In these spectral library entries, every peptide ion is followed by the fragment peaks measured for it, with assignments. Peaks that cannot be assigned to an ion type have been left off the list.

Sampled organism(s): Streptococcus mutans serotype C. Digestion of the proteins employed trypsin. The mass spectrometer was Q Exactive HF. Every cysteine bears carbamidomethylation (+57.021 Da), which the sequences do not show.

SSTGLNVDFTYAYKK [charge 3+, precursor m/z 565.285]
120.081 (I=65) = imm(F); 129.102 (I=67) = y1-H2O; 130.086 (I=12) = y1-NH3; 136.075 (I=49) = imm(Y); 143.118 (I=28) = internal-GL-CO
147.076 (I=62) = a2; 147.112 (I=19) = y1; 157.061 (I=10) = b2-H2O; 159.076 (I=27) = internal-TG; 171.112 (I=13) = internal-GL
175.071 (I=33) = b2; 186.123 (I=38) = internal-NV-CO; 214.118 (I=17) = internal-NV; 228.134 (I=19) = internal-LN; 235.107 (I=17) = internal-YA
237.123 (I=11) = internal-TY-CO; 254.149 (I=12) = internal-TGL-H2O; 257.197 (I=7) = y2-H2O; 258.108 (I=19) = b3-H2O; 265.118 (I=8) = internal-TY
272.160 (I=10) = internal-TGL; 275.207 (I=33) = y2; 285.155 (I=26) = internal-GLN; 292.165 (I=31) = internal-YK; 315.129 (I=9) = b4-H2O
329.145 (I=13) = internal-NVD; 336.155 (I=15) = internal-TYA; 364.150 (I=8) = internal-DFT; 386.205 (I=12) = internal-TGLN; 438.270 (I=36) = y3
509.309 (I=45) = y4; 624.816 (I=9) = y10^2; 672.370 (I=56) = y5; 709.866 (I=10) = y12^2; 773.418 (I=55) = y6
920.487 (I=51) = y7; 1017.496 (I=10) = y8-H2O; 1035.514 (I=100) = y8; 1134.579 (I=33) = y9; 1231.602 (I=7) = y10-NH3
1248.623 (I=27) = y10
Est. probability: 99%

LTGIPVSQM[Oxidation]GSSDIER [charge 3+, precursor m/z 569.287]
143.118 (I=43) = internal-GI-CO; 171.114 (I=11) = internal-GI; 175.119 (I=39) = y1; 187.144 (I=59) = a2; 197.128 (I=65) = b2-H2O
215.139 (I=36) = b2; 254.150 (I=97) = b3-H2O; 272.161 (I=18) = b3; 284.162 (I=14) = internal-PVS; 417.248 (I=19) = y3
619.303 (I=17) = y5; 706.344 (I=17) = y6; 763.359 (I=100) = y7; 846.393 (I=34) = y8-CH4SO; 910.388 (I=18) = y8
1125.477 (I=33) = y10
Est. probability: 99%

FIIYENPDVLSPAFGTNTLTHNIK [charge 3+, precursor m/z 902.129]
187.144 (I=20) = internal-TL-CO; 212.103 (I=10) = internal-NP; 213.087 (I=31) = internal-PD; 215.139 (I=7) = internal-TL; 233.165 (I=100) = a2
249.159 (I=25) = internal-IY-CO; 261.159 (I=92) = b2; 265.119 (I=7) = internal-YE-CO; 277.154 (I=19) = internal-IY; 293.113 (I=17) = internal-YE
312.155 (I=41) = internal-PDV; 327.129 (I=7) = internal-NPD; 374.242 (I=31) = b3; 397.246 (I=7) = internal-VLSP; 406.198 (I=9) = internal-IYE
407.153 (I=14) = internal-YEN; 425.239 (I=14) = internal-PDVL; 511.298 (I=17) = y4; 512.273 (I=15) = internal-PDVLS; 612.346 (I=16) = y5
707.376 (I=18) = y13^2; 725.438 (I=8) = y6; 750.893 (I=10) = y14^2; 751.392 (I=11) = y14^2 iso1; 826.479 (I=8) = y7
940.525 (I=8) = y8; 963.010 (I=13) = y18^2; 963.511 (I=21) = y18^2 iso1; 1041.557 (I=9) = y9; 1081.572 (I=6) = y10-NH3
1098.590 (I=35) = y10; 1245.661 (I=21) = y11; 1316.692 (I=11) = y12; 1395.728 (I=9) = y13-H2O; 1396.728 (I=16) = y13-NH3
1413.748 (I=97) = y13; 1414.748 (I=98) = y13 iso1; 1483.756 (I=11) = y14-NH3; 1500.783 (I=50) = y14; 1501.781 (I=51) = y14 iso1
1613.868 (I=21) = y15; 1614.865 (I=29) = y15 iso1
Est. probability: 90%

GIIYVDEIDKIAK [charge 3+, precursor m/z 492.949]
129.102 (I=50) = y1-H2O; 130.086 (I=9) = y1-NH3; 136.076 (I=100) = imm(Y); 143.118 (I=86) = a2; 147.113 (I=42) = y1
171.113 (I=24) = b2; 218.150 (I=28) = y2; 244.129 (I=8) = internal-DK; 245.078 (I=7) = internal-DE; 249.161 (I=41) = internal-IY-CO
277.156 (I=25) = internal-IY; 466.254 (I=11) = y8^2; 597.323 (I=8) = y10^2; 687.441 (I=10) = y6; 816.482 (I=11) = y7
931.512 (I=41) = y8; 1030.579 (I=14) = y9
Est. probability: 99%